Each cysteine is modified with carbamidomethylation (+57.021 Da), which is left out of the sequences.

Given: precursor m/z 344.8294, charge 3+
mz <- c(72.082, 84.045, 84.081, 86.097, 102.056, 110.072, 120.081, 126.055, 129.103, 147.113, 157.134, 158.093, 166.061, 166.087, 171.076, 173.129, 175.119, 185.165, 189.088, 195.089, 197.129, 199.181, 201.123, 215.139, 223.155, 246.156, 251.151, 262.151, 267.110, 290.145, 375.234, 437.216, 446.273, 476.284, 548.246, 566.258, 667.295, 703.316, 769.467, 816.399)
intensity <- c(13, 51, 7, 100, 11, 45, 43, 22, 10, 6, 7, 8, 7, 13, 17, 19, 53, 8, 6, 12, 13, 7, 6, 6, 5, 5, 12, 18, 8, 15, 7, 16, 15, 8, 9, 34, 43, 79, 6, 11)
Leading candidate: ESLHEFDR 99%
Modified residues: none; Monoisotopic mass: 1031.4672 Da; Precursor mass error: -0.8 ppm; Explained intensity: 68%; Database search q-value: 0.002
Matched peaks:
* 84.045 = imm(E-H2O)
* 86.097 = imm(L/I)
* 102.056 = a1
* 110.072 = imm(H)
* 120.081 = imm(F)
* 158.093 = y1-NH3
* 173.129 = internal SL-CO
* 175.119 = y1
* 189.088 = a2
* 201.123 = internal SL
* 223.155 = internal LH-CO
* 251.151 = internal LH
* 267.110 = internal HE
* 290.145 = y2
* 437.216 = y3
* 548.246 = y4-H2O
* 566.258 = y4
* 703.316 = y5
* 816.399 = y6

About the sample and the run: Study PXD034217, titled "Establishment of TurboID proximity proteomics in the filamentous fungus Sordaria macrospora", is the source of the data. Species sampled: Sordaria macrospora. The sample: material: mycelium; medium: Sordaria Westergaard's medium with 50 nM biotin and 40 mg/L arginine; time: 4 days growth; treatment: biotin boost 10 µM, 30 min; extract: biotin affinity purification (Strep-Tactin). The protein sample was treated with trypsin for digestion. The experiment used Q Exactive HF as its mass spectrometer. The peak lists were processed by MaxQuant, which moves fragments of known charge to their 1+ m/z.